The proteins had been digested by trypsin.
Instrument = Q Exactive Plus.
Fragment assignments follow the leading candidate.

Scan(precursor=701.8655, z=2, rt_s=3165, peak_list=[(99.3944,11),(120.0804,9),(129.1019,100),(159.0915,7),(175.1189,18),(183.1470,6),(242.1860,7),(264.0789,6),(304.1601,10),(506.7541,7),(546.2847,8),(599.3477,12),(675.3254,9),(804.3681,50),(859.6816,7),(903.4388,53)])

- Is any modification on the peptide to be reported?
  Yes, report cyclisation to pyroglutamate on the N-terminus.

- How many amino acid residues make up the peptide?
  Residues: 11.

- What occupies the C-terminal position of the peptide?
  R, arginine.

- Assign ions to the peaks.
  - imm. F, 120.0804
- y(1), 175.1189
- internal-LK, 242.1860
- y(2), 304.1601
- y(4), 546.2847
- b(5), 599.3477
- y(5), 675.3254
- y(6), 804.3681
- y(7), 903.4388

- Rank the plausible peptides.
  (pyro)-QFLKVEELEER
Chance of being right: 0.99
Lower-ranked matches: none close